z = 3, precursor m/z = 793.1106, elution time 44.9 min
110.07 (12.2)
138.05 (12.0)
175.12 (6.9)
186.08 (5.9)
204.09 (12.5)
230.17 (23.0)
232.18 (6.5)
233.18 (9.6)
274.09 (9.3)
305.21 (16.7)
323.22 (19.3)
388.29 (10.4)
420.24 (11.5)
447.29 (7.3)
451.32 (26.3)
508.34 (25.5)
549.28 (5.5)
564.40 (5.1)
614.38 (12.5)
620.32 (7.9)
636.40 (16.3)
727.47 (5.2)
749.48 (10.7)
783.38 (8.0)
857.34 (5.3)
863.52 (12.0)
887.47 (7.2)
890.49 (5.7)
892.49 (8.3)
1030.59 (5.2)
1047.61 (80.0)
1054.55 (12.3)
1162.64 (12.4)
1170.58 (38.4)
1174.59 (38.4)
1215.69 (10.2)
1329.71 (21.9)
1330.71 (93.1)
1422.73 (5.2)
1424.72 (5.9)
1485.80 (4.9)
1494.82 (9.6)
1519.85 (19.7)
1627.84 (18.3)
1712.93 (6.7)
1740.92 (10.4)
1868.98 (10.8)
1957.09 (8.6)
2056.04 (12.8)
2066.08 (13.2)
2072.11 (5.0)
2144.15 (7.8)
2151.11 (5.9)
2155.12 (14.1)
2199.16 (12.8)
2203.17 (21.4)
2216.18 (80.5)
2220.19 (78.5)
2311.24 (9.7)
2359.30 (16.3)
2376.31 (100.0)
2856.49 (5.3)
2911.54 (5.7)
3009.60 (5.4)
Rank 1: [TMTpro]-DEAYK[TMTpro]DPSNLQGK[TMTpro] [confident, 99%]
Modified residues: a TMTpro tag on the N-terminus, a TMTpro tag on K5 and a TMTpro tag on K13
Elemental formula: C86[13C]21H172N20[15N]6O33
Precursor error: -0.3 ppm
Bonds covered: 11 of 12
Measured neutral mass: 2376.310 Da
Cleavage: one end was not made by the enzyme
Residues whose order the peaks leave open: P7-S8
Matched peaks:
451.32,y1+
508.34,y2+
636.40,y3+
749.48,y4+
863.52,y5+
1047.61,y7+
1162.64,y8+
420.24,b1+
549.28,b2+
620.32,b3+
783.38,b4+
1215.69,b5+
1330.71,b6+
1030.59,y7-NH3+
305.21,cleaved tag

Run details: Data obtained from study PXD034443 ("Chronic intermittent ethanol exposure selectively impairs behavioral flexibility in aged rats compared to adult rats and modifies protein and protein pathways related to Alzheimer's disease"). Derived from Rattus norvegicus. The sample: material: hippocampus; time: young adult (8 weeks old at start); tmt mix: ethanol gavage and water gavage rats; fraction: 23. Cleavage enzyme: trypsin. Which instrument? Q Exactive HF.